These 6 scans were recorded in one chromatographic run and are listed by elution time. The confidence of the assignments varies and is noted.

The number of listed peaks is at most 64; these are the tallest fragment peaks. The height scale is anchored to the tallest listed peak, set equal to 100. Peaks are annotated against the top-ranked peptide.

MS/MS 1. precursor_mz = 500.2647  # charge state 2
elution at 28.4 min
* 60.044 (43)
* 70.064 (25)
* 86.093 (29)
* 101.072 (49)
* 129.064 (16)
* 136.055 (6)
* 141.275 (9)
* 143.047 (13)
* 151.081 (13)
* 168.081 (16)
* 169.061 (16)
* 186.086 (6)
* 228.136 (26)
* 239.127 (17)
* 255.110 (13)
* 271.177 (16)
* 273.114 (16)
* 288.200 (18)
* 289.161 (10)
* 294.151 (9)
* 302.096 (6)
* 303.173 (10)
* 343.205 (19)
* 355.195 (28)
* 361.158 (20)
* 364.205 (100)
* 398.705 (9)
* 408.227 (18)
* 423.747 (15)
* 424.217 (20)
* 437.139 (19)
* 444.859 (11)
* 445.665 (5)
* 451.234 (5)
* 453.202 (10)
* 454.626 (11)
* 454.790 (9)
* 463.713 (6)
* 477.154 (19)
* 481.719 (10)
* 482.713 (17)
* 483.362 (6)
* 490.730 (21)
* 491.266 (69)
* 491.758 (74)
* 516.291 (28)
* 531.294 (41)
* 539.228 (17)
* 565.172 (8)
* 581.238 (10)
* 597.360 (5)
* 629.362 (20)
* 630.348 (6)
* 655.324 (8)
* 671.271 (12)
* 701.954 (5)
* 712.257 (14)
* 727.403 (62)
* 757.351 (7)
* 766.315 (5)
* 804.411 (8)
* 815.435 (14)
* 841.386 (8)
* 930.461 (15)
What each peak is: 288.200: y2 +LR, 531.294: y4 +EN, 630.348: y5 +V, 727.403: y6 +P, 364.205: y6(2+), 186.086: b2 +QG, 273.114: b3 +S, 271.177: y2-NH3, 355.195: y6-H2O(2+), 169.061: b2-NH3, 255.110: b3-H2O, 451.234: b5-H2O, 101.072: a1, 60.044: immonium S, 70.064: immonium P, 86.093: immonium L/I
Putative peptide: QGSPVENLR
Estimated confidence: 0.95
Alternative assignments: n/a
Precursor neutral mass: 998.515 Da

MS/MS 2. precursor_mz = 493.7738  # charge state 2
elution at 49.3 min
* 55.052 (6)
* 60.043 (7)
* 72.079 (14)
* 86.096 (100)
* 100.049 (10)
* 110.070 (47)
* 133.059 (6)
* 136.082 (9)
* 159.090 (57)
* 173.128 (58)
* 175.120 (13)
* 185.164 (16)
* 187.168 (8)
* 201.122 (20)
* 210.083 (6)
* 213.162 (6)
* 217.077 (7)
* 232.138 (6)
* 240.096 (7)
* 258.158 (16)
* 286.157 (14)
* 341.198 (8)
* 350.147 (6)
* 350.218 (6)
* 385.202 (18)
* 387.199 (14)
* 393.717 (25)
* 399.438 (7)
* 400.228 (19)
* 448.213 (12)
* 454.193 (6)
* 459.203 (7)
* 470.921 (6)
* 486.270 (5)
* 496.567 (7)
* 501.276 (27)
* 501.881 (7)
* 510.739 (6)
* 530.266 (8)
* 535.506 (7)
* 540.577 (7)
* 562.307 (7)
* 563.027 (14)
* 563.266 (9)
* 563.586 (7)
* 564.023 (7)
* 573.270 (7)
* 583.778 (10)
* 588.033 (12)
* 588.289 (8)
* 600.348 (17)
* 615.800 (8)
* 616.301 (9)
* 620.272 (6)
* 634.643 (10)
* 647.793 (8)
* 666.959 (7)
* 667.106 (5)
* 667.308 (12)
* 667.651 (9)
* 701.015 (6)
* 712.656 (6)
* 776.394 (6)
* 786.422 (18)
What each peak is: 175.120: y1 +R, 400.228: y3 +PQ, 501.276: y4 +T, 600.348: y5 +V, 786.422: y6 +W, 393.717: y6(2+), 201.122: b2 +SL, 387.199: b3 +W, 486.270: b4 +V, 385.202: y6-NH3(2+), 173.128: a2, 72.079: immonium V, 86.096: immonium L/I, 159.090: immonium W
Putative peptide: SLWVTPQR
Estimated confidence: 0.95
Alternative assignments: n/a
Precursor neutral mass: 985.533 Da

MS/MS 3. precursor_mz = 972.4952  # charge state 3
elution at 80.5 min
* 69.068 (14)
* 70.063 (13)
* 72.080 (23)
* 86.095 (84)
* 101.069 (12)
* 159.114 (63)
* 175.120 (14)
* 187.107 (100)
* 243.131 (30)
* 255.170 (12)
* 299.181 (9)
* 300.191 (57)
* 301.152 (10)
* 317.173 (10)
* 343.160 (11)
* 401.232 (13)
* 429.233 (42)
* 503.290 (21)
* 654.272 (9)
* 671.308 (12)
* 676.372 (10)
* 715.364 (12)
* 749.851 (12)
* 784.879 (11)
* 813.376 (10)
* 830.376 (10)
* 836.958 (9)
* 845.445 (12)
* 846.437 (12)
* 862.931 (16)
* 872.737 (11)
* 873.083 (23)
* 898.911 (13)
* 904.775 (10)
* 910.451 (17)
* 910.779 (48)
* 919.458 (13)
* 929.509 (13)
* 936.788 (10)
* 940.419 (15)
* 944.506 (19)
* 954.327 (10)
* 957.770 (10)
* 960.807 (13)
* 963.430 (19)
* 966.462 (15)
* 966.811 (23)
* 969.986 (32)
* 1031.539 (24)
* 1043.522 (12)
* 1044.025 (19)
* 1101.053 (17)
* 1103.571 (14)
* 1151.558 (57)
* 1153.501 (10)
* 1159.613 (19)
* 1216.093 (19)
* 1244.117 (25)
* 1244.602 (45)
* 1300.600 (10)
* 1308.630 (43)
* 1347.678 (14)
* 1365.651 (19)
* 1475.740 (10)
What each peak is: none
Putative peptide: unknown
Precursor neutral mass: 2914.464 Da

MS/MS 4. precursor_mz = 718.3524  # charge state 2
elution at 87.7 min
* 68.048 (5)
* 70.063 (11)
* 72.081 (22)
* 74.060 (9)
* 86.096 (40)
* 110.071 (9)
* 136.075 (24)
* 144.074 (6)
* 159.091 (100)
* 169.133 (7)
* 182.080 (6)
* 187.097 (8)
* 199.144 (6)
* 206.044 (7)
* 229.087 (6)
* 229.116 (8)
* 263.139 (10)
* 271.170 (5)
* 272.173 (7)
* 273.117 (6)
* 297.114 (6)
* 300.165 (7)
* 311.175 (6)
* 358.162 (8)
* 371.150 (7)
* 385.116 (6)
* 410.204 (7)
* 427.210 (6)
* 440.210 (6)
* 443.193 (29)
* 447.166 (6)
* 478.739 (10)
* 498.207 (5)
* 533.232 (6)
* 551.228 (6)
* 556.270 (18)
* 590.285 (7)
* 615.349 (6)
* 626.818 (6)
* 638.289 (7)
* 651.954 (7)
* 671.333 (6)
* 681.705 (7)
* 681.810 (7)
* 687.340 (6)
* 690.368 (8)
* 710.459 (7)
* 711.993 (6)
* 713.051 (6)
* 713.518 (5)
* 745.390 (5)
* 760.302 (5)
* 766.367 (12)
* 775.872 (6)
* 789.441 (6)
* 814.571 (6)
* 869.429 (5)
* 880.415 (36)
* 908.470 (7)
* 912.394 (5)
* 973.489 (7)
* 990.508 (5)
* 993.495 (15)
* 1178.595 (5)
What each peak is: 766.367: y7, 880.415: y8 +N, 993.495: y9 +L, 590.285: y10(2+) +W, 443.193: b3 +[Formyl]-DIW, 556.270: b4 +L, 229.116: a2, 273.117: int(NSA), 86.096: immonium L/I, 159.091: immonium W
Putative peptide: [Formyl]-DIWLNSANEAFK
Estimated confidence: 0.25
Alternative assignments: n/a
Precursor neutral mass: 1434.690 Da

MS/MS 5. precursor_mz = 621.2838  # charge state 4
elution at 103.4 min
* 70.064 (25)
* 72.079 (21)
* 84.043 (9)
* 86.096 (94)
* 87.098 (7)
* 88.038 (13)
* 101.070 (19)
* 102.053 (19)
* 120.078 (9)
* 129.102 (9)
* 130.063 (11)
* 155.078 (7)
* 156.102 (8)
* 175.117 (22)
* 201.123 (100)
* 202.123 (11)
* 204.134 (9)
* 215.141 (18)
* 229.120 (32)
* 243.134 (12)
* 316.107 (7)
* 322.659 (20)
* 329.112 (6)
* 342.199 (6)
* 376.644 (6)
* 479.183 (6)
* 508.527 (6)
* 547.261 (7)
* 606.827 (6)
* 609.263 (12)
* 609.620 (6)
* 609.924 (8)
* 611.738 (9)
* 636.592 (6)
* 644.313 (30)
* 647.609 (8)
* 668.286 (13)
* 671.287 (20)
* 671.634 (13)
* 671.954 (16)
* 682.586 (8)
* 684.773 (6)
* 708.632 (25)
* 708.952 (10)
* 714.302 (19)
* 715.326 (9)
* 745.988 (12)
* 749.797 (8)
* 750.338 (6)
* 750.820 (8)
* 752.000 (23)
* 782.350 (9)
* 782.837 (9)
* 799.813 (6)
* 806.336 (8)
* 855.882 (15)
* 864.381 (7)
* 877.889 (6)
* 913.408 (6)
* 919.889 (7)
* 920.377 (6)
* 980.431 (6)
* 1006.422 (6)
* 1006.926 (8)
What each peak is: 175.117: y1 +R, 547.261: y4 +WAD, 644.313: y5 +P, 322.659: y5(2+), 877.889: y14(2+), 913.408: y15(2+) +A, 609.263: y15(3+), 647.609: y16(3+) +D, 1006.422: y17(2+) +A, 671.287: y17(3+), 714.302: y18(3+) +E, 752.000: y19(3+) +I, 229.120: b2 +DI, 342.199: b3 +I, 782.350: b14(2+), 855.882: b15(2+) +F, 919.889: b16(2+) +Q, 88.038: a1, 201.123: a2, 243.134: int(IE), 70.064: immonium P, 72.079: immonium V, 84.043: immonium E-H2O, 86.096: immonium L/I, 101.070: immonium Q, 102.053: immonium E, 120.078: immonium F, 87.098: immonium L/I isotope, 1006.926: y17(2+) isotope
Putative peptide: DIIEADAFIHVGEDFQPWADR + a potassium ion in place of a proton (+37.956 Da) (site open)
Estimated confidence: 0.90
Alternative assignments: n/a
Precursor neutral mass: 2481.106 Da

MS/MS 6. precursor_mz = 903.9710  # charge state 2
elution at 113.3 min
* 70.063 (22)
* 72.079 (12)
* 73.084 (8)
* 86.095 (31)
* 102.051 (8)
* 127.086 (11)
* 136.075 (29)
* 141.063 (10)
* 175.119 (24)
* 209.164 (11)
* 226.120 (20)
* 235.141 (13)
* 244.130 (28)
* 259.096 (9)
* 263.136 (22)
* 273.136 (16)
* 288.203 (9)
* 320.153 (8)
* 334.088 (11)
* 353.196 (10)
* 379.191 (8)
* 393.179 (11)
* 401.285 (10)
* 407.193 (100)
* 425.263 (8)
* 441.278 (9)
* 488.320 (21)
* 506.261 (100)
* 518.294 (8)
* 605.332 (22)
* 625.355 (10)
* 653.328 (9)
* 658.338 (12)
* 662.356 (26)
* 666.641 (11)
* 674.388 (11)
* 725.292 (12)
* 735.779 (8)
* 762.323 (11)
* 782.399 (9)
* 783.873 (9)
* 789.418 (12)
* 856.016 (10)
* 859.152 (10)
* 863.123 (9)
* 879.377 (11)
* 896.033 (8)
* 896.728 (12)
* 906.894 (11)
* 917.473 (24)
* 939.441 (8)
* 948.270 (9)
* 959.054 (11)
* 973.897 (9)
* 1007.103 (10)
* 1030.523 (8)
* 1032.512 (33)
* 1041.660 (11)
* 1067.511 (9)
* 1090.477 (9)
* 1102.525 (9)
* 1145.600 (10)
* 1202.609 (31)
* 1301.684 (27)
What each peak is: 175.119: y1 +R, 288.203: y2 +L, 401.285: y3 +L, 488.320: y4 +S, 674.388: y5 +W, 789.418: y6 +D, 917.473: y8 +GA, 1032.512: y9 +D, 1145.600: y10 +L, 1202.609: y11 +G, 1301.684: y12 +V, 782.399: y14(2+) +YV, 244.130: b2 +[Carbamyl]-TV, 407.193: b3 +Y, 506.261: b4 +V, 605.332: b5 +V, 662.356: b6 +G, 226.120: b2-H2O, 379.191: a3, 72.079: immonium V, 86.095: immonium L/I, 136.075: immonium Y
Putative peptide: [Carbamyl]-TVYVVGLDGADWSLLR
Estimated confidence: 0.90
Alternative assignments: n/a
Precursor neutral mass: 1805.927 Da

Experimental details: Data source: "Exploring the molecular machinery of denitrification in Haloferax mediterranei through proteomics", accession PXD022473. Taxon: Haloferax mediterranei ATCC 33500. Sample details: strain: R-4 (ATCC 33500); material: membrane fraction (detergent micelles); genotype: wild type; treatment: anaerobic with 50 mM nitrate (denitrifying); time: 6 days anaerobic incubation; medium: 20% salt water with 0.5% yeast extract; extract: Triton X-100 solubilised membrane proteins; method: reversed-phase peptide LC, positive ESI QTOF, Auto MS/MS. Peptides were produced with trypsin as the protease. The data were collected using CID fragmentation.